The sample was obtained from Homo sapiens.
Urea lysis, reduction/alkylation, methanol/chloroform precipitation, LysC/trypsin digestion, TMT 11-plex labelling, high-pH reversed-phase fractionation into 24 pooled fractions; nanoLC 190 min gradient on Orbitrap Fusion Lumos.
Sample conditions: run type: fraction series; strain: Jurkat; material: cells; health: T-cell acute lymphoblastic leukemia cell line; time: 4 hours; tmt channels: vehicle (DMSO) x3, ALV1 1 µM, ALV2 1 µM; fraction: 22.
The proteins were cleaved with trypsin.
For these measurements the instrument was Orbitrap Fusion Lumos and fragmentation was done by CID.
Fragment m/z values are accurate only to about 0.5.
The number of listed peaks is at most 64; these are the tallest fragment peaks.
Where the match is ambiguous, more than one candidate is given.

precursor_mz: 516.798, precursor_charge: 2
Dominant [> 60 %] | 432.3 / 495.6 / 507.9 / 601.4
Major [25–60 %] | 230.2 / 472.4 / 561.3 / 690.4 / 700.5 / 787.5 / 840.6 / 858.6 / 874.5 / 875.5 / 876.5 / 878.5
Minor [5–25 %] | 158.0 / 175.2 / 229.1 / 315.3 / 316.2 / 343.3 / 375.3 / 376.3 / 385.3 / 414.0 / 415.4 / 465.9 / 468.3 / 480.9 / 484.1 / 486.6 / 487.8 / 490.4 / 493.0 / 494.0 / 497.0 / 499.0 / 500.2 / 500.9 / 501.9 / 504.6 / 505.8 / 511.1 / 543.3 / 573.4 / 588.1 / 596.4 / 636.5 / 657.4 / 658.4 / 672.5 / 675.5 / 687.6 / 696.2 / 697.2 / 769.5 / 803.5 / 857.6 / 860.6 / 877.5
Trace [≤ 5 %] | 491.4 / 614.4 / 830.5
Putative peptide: [TMT6plex]-IEEVSAR (99%)
Modified residues: a TMT 6/10/11-plex tag on the N-terminus
Formula: C41[13C]4H78N11[15N]O15
Monoisotopic mass: 1031.5814 Da
Share of listed intensity explained: 51%
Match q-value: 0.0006
Protein: DNA ligase 1 (LIG1, P18858)
Position in protein: 299-305
Species: Homo sapiens
Order not fixed by the main ion series: none
Fragment ions: y1 +R = 175.2 | y4 +VSA = 432.3 | y5 +E = 561.3 | y6 +E = 690.4 | b1 +[TMT6plex]-I = 343.3 | b2 +E = 472.4 | b3 +E = 601.4 | b4 +V = 700.5 | b5 +S = 787.5 | b6 +A = 858.6 | y1-NH3 = 158.0 | y2-NH3 = 229.1 | y5-H2O = 543.3 | b5-H2O = 769.5 | b6-H2O = 840.6 | a1 = 315.3 | a3 = 573.4 | a6 = 830.5 | parent-H2O^2 = 507.9